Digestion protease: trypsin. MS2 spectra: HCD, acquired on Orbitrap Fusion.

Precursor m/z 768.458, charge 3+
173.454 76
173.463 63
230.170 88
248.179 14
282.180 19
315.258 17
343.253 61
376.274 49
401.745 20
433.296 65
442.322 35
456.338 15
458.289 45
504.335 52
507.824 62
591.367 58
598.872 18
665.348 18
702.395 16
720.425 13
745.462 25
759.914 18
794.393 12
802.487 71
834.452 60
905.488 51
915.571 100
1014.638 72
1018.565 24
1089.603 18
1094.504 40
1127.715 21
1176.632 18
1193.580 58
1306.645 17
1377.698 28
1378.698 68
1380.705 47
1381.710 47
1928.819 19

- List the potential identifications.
  [+229.1629]-SLTTLGLVISALADQSAGK[+229.1629]
Estimated probability: 0.98

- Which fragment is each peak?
  376.274 is y1+; 433.296 is y2+; 504.335 is y3+; 591.367 is y4+; 834.452 is y6+; 905.488 is y7+; 1018.565 is y8+; 1089.603 is y9+; 1176.632 is y10+; 745.462 is b5+; 802.487 is b6+; 915.571 is b7+; 1014.638 is b8+; 1127.715 is b9+; 702.395 is y5-NH3+; 230.170 is whole tag
Likely also present: [+229.1629]-IVGGWEC[+57.0215]EK[+229.1629]/2 at m/z 768.42, with 442.322 is b2+; 665.348 is y3+; 794.393 is y4+; 1094.504 is y7+; 1193.580 is y8+